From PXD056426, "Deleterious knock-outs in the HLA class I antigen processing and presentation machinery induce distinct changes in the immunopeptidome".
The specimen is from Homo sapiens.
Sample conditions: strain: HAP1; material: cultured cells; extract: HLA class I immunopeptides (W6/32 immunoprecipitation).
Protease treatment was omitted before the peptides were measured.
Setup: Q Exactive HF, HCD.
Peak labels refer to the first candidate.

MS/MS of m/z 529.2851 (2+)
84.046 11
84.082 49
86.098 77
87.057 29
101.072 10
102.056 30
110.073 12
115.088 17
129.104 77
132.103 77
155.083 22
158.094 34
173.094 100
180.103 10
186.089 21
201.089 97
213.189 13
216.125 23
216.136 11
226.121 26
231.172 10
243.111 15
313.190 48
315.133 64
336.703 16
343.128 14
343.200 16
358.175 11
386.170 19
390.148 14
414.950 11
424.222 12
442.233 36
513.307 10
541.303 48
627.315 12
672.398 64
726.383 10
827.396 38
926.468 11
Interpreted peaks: 132.103 y1, 231.172 y2, 672.398 y6, 336.703 y6^2, 201.089 b2, 315.133 b3, 386.170 b4, 827.396 b8, 926.468 b9, 173.094 a2, 358.175 a4, 158.094 internal NA-CO, 186.089 internal NA, 216.136 internal SK, 313.190 internal PSK, 442.233 internal PSKE, 541.303 internal PSKEV, 84.046 imm. E-H2O, 84.082 imm. K-NH3, 86.098 imm. L/I, 87.057 imm. N, 102.056 imm. E
Suggested sequence: AENAPSKEVL
Probability correct: 99%
PTMs: none; Formula: C45H76N12O17; Theoretical neutral mass: 1056.5451 Da; Precursor mass error: +9.9 ppm; Share of listed intensity explained: 74%; Cleavages seen: 5 of 9; Protein match: Neutral amino acid transporter B(0) (SLC1A5, Q15758); Precursor neutral mass: 1056.556 Da; Residues the ladder does not order: A1-E2, P5-E8